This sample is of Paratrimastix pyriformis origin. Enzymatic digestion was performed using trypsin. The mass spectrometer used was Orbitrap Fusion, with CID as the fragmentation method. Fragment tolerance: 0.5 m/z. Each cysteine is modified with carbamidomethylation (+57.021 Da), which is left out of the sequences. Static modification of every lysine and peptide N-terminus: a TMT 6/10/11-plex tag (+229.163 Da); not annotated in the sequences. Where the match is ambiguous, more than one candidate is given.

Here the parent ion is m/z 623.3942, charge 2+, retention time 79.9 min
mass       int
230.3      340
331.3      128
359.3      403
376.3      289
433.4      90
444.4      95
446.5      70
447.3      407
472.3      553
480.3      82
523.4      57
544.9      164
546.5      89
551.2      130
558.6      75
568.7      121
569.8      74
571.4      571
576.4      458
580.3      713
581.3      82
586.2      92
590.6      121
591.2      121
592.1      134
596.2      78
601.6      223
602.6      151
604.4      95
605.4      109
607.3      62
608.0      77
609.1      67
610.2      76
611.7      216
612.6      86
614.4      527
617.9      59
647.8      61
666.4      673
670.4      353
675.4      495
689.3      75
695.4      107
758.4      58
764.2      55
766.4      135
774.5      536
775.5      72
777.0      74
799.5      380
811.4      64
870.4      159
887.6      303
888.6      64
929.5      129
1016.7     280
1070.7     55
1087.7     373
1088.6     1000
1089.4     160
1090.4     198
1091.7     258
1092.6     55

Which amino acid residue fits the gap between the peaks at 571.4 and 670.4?
Gap: 99.0 | Match: valine (V) | Residue mass: 99.1

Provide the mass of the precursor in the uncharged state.
1244.774 Da, obtained as 2 × (m/z − 1.00728).

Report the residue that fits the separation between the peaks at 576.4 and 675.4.
Delta = 99.0; match: valine (V) (residue mass 99.1).

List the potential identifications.
EIVVEAK [0.99]

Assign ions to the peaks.
ion	m/z
y1 +K	376.3
y2 +A	447.3
y3 +E	576.4
y4 +V	675.4
y5 +V	774.5
y6 +I	887.6
b1 +E	359.3
b2 +I	472.3
b3 +V	571.4
b4 +V	670.4
b5 +E	799.5
a1	331.3
a2 or y6(2+)	444.4
p-H2O(2+)	614.4
y5 M+1	775.5
y6 M+1	888.6

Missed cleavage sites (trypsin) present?
There are none.

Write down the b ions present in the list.
b1, b2, b3, b4 and b5.

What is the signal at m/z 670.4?
The peak at m/z 670.4 is assigned to b4, which represents the first 4 residues (EIVV), charge 1+.

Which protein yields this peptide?
Calpain-type cysteine protease ADL1 (PAPYR_1190, A0ABQ8USC0), residues 1898 to 1904.